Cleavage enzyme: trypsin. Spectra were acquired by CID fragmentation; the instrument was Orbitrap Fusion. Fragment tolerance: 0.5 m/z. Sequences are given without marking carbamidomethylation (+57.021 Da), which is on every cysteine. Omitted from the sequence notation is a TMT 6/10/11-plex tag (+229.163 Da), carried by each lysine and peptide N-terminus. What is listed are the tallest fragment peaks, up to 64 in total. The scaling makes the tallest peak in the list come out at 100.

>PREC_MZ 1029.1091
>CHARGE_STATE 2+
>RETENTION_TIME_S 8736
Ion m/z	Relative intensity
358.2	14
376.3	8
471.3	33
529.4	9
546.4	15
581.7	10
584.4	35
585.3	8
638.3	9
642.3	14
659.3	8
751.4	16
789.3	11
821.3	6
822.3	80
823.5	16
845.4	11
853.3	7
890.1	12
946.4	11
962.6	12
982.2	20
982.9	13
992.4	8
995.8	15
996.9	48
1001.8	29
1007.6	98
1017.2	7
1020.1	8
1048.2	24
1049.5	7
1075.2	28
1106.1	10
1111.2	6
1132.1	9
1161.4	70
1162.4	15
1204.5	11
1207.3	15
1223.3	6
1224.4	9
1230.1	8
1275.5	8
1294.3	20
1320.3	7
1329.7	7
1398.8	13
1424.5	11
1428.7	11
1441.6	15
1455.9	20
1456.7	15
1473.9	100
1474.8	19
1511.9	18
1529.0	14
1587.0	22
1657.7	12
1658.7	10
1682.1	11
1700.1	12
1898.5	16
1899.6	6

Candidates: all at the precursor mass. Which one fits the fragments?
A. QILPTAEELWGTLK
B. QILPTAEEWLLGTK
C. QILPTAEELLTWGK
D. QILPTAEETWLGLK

Selected: D, QILPTAEETWLGLK.

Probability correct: 0.90
Other candidates: QIIPTAEETWLGLK - 0.05
Peak labels (top candidate):
376.3: y1
546.4: y3
659.3: y4
845.4: y5
946.4: y6
1204.5: y8
1275.5: y9
638.3: y9^2
1473.9: y11
1587.0: y12
1700.1: y13
358.2: b1
471.3: b2
584.4: b3
853.3: b6
1398.8: b10
1511.9: b11
529.4: y3-NH3 or y7-H2O^2
1682.1: b13 or y13-H2O
1020.1: precursor-H2O^2
585.3: b3 iso1
1474.8: y11 iso1